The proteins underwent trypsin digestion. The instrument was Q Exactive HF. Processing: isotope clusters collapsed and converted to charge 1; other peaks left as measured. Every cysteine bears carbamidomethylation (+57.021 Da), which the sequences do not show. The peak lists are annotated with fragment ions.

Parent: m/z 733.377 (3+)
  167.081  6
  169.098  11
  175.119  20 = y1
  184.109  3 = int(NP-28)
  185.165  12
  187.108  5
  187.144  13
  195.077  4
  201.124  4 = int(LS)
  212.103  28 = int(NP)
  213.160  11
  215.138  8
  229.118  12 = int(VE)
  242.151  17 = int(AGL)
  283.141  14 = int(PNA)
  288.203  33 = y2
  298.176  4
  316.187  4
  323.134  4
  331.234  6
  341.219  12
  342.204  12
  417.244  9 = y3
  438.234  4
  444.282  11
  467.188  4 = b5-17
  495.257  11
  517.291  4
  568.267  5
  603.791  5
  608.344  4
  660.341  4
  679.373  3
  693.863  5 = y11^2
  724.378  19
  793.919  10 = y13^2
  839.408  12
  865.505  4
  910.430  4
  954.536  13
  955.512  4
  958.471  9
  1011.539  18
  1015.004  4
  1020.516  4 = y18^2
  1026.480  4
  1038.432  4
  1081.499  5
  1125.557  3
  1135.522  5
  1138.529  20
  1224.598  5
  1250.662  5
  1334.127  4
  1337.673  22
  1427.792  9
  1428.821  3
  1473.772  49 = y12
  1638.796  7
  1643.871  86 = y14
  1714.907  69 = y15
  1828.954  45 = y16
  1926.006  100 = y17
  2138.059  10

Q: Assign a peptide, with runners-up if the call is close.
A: ASNPNAGLSTVEQNRLEEIR (99%)

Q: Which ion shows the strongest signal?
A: That's y17 at m/z 1926.006, in other words the last 17 residues (PNAGLSTVEQNRLEEIR), charge 1+.

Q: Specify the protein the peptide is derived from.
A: Actin cytoskeleton-regulatory complex protein SLA1 (VDGE_08851, A0A444S4X5), residues 441 to 460 (shared; other genes: 1).